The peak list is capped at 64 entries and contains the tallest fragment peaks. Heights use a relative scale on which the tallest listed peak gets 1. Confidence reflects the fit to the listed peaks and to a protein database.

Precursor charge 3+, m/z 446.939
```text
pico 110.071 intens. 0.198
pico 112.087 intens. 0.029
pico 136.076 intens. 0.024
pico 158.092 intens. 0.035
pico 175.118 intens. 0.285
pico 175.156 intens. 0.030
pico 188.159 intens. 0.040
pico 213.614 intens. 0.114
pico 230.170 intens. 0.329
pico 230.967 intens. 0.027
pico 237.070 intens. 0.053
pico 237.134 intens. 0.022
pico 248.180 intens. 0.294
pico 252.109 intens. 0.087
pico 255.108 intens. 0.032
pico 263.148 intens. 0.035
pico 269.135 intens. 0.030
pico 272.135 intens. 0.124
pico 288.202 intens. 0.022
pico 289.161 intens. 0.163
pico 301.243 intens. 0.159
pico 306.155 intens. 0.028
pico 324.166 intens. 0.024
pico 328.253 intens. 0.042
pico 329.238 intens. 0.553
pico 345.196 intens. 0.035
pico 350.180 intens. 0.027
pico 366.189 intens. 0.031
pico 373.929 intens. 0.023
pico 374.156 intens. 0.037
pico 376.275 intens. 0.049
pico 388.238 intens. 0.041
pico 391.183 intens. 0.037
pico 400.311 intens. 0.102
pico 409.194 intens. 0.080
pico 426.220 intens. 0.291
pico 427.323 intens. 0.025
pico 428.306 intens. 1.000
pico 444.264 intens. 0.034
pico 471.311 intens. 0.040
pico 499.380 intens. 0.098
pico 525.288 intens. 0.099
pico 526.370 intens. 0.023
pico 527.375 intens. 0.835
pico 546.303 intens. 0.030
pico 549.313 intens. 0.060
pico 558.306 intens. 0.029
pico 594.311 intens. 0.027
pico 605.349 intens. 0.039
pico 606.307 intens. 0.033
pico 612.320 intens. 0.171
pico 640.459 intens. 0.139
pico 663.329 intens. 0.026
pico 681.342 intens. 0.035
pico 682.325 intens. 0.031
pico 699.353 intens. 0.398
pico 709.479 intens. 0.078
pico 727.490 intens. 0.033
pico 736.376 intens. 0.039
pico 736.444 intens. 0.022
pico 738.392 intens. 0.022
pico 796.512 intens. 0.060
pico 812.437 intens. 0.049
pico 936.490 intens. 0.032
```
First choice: (tmt)-VVVLSSVHNR, near certain
PTMs: a TMT 6/10/11-plex tag on the N-terminus
Molecular formula: C56[13C]4H104N17[15N]O16
Monoisotopic mass: 1337.7982 Da
Share of listed intensity explained: 81%
Backbone bonds with an ion: 9 of 9
Identified fragments:
175.118,y1
289.161,y2
426.220,y3
213.614,y3++
525.288,y4
263.148,y4++
612.320,y5
699.353,y6
350.180,y6++
812.437,y7
329.238,b1
428.306,b2
527.375,b3
640.459,b4
727.490,b5
158.092,y1-NH3
272.135,y2-NH3
409.194,y3-NH3
594.311,y5-H2O
681.342,y6-H2O
682.325,y6-NH3
709.479,b5-H2O
796.512,b6-H2O
301.243,a1
400.311,a2
499.380,a3
237.134,internal VH
252.109,internal HN
306.155,internal SVH-H2O
324.166,internal SVH
110.071,H immonium
112.087,R-NH3 immonium
230.170,intact tag

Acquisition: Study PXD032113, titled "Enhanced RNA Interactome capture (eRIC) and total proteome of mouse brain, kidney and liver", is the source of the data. The biological material was derived from Mus musculus. Proteins were digested with trypsin. Instrument = Orbitrap Fusion Lumos.